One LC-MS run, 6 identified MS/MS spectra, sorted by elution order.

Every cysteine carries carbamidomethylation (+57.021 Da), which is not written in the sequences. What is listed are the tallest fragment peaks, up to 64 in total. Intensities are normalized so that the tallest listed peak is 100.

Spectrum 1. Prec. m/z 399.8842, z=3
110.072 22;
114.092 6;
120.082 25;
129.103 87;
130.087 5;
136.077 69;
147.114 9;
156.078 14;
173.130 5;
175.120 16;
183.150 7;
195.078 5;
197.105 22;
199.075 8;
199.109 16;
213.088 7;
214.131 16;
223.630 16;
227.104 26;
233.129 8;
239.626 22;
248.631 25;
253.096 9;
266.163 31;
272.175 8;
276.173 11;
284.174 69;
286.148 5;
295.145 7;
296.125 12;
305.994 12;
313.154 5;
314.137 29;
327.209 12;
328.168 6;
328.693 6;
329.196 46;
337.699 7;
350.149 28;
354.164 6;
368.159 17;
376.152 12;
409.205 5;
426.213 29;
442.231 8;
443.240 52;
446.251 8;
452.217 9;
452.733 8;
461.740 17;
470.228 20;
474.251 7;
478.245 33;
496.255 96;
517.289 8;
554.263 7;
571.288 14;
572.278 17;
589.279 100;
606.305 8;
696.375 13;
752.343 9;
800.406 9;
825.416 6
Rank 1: FKPQ(deam)SLPDHK (99%)
Theoretical neutral mass: 1196.6190 Da
Error: +9.8 ppm
Stretches of unproven order: F1-K2, S5-L6, P7-D8
Peaks accounted for:
147.11: y1 +K
284.17: y2 +H
496.26: y4 +PD
248.63: y4^2
696.38: y6 +SL
825.42: y7 +Q(deam)
461.74: y8^2 +P
276.17: b2 +FK
129.10: y1-H2O
130.09: y1-NH3
266.16: y2-H2O
478.25: y4-H2O
239.63: y4-H2O^2
452.73: y8-H2O^2
571.29: b5-H2O
572.28: b5-NH3
286.15: b5-H2O^2
296.13: int PQ(deam)S-H2O
314.14: int PQ(deam)S
350.15: int PDH
442.23: int KPQ(deam)S
110.07: Imm-H
120.08: Imm-F

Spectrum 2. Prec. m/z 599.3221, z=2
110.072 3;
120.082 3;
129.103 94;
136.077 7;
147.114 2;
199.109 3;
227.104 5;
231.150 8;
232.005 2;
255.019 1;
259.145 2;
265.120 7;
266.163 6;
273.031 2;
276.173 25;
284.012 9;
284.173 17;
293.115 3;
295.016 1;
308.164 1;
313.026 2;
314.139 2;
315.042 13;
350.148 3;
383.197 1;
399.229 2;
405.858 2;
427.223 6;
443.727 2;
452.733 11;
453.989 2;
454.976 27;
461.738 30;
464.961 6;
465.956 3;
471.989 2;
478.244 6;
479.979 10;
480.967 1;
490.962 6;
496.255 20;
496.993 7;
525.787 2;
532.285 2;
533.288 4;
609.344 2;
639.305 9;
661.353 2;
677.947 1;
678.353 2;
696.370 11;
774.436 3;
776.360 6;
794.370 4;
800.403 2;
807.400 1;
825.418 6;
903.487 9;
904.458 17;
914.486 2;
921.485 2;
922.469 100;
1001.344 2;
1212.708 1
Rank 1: FKPQ(deam)SLPDHK (99%)
Theoretical neutral mass: 1196.6190 Da
Error: +8.9 ppm
Stretches of unproven order: P7-D8
Peaks accounted for:
147.11: y1 +K
284.17: y2 +H
496.26: y4 +PD
609.34: y5 +L
696.37: y6 +S
825.42: y7 +Q(deam)
922.47: y8 +P
461.74: y8^2
525.79: y9^2 +K
276.17: b2 +FK
129.10: y1-H2O
266.16: y2-H2O
478.24: y4-H2O
807.40: y7-H2O
904.46: y8-H2O
452.73: y8-H2O^2
259.15: b2-NH3
199.11: int PQ(deam)-CO
227.10: int PQ(deam)
314.14: int PQ(deam)S
350.15: int PDH
427.22: int PQ(deam)SL
639.31: int PQ(deam)SLPD
110.07: Imm-H
120.08: Imm-F

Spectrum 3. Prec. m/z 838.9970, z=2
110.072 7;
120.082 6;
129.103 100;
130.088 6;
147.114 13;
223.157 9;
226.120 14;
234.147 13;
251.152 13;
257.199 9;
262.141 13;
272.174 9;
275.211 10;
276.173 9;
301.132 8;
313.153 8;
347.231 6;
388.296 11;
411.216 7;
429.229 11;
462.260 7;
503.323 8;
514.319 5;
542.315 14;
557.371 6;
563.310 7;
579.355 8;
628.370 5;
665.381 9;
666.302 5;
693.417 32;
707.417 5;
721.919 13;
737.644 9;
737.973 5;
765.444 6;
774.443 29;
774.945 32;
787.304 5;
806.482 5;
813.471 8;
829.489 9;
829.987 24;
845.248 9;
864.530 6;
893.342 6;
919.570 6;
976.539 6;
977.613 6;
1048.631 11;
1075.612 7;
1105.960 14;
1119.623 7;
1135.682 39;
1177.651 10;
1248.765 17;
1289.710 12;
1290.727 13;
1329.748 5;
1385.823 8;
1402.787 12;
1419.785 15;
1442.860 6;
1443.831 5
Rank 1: KYHISALYVVDLKK (99%)
Theoretical neutral mass: 1675.9661 Da
Error: +7.9 ppm
Stretches of unproven order: S5-A6
Peaks accounted for:
147.11: y1 +K
275.21: y2 +K
388.30: y3 +L
503.32: y4 +D
864.53: y7 +YVV
977.61: y8 +L
1135.68: y10 +SA
1248.77: y11 +I
1385.82: y12 +H
693.42: y12^2
774.95: y13^2 +Y
429.23: b3 +KYH
542.32: b4 +I
813.47: b7 +SAL
976.54: b8 +Y
1075.61: b9 +V
1289.71: b11 +VD
1402.79: b12 +L
129.10: y1-H2O
130.09: y1-NH3
257.20: y2-H2O
411.22: b3-H2O
514.32: a4
829.99: parent-H2O^2
223.16: int HI-CO
251.15: int HI
301.13: int YH
110.07: Imm-H

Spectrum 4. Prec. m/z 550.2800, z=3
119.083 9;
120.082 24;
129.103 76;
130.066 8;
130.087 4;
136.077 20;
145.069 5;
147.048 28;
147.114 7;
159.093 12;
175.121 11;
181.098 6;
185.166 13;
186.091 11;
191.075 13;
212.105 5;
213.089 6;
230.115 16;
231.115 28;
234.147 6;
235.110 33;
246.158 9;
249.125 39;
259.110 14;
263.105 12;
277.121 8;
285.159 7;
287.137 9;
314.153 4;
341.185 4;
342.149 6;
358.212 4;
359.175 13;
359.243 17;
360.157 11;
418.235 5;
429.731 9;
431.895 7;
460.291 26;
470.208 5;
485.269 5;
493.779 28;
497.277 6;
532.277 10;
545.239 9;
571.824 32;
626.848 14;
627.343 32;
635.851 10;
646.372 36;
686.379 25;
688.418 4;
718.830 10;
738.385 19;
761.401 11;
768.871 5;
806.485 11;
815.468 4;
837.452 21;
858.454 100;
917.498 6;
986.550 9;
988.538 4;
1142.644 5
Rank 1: EFTQGVKPDWTIAR with an M+1 precursor (90%)
Theoretical neutral mass: 1646.8417 Da
Stretches of unproven order: E1-F2, G5-V6
Peaks accounted for:
175.12: y1 +R
246.16: y2 +A
359.24: y3 +I
460.29: y4 +T
646.37: y5 +W
761.40: y6 +D
858.45: y7 +P
429.73: y7^2
986.55: y8 +K
493.78: y8^2
1142.64: y10 +GV
571.82: y10^2
635.85: y11^2 +Q
686.38: y12^2 +T
277.12: b2 +EF
485.27: y8-NH3^2
626.85: y11-H2O^2
627.34: y11-NH3^2
259.11: b2-H2O
360.16: b3-H2O
545.24: b5-H2O
249.13: a2
186.09: int QG
212.11: int TQ-H2O
213.09: int PD
230.12: int TQ
285.16: int QGV
287.14: int TQG
341.19: int KPD
120.08: Imm-F
159.09: Imm-W

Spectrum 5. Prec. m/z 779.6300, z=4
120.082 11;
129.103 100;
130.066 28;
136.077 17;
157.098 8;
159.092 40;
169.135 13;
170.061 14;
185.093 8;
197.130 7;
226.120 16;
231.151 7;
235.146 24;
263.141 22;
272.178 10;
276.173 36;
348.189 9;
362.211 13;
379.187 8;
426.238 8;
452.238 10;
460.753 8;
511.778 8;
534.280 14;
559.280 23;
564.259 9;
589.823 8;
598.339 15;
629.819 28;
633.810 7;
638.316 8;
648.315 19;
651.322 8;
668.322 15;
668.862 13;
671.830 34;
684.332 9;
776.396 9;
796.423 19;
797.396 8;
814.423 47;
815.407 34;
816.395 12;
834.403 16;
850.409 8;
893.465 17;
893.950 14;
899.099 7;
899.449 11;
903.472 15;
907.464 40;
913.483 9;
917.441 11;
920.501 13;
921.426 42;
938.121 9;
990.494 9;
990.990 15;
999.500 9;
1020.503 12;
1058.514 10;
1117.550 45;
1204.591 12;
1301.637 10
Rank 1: YVVLTTKHHEGFTNWPSPVSWNWNSK with an M+1 precursor (90%)
Theoretical neutral mass: 3113.5148 Da
Stretches of unproven order: Y1-V2, L4-N14, N22-W23, N24-K26
Peaks accounted for:
348.19: y3 +NSK
648.32: y5 +NW
834.40: y6 +W
921.43: y7 +S
1020.50: y8 +V
1117.55: y9 +P
559.28: y9^2
1204.59: y10 +S
1301.64: y11 +P
651.32: y11^2
263.14: b2 +YV
362.21: b3 +V
814.42: b14^2
907.46: b15^2 +W
999.50: b17^2 +PS
129.10: y1-H2O
816.40: y6-H2O
990.49: b17-H2O^2
990.99: b17-NH3^2
235.15: a2
157.10: int PS-CO
169.14: int PV-CO
185.09: int PS
197.13: int PV
120.08: Imm-F
136.08: Imm-Y
159.09: Imm-W

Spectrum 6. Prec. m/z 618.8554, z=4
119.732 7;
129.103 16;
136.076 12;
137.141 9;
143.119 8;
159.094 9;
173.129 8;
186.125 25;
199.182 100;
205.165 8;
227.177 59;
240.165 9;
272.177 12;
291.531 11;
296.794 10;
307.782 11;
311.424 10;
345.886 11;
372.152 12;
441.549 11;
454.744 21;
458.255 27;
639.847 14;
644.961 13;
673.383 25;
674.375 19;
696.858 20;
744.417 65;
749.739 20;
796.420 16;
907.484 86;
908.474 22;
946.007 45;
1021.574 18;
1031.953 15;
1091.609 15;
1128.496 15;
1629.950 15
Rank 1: LLAVGKWLSINGEAIYASKPWR (90%)
Theoretical neutral mass: 2471.3689 Da
Error: +9.5 ppm
Stretches of unproven order: A3-K6, W7-L8, S9-E13, A14-I15, S18-K19, P20-R22
Peaks accounted for:
458.26: y3 +PWR
673.38: y5 +SK
744.42: y6 +A
907.48: y7 +Y
1091.61: y9 +AI
796.42: y14^2
946.01: y16^2 +WL
227.18: b2 +LL
199.18: a2
186.13: int GK
372.15: int NGEA
136.08: Imm-Y
159.09: Imm-W

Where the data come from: Sample organism: Homo sapiens. Proteolysis was carried out with trypsin. Fragmentation was done with HCD.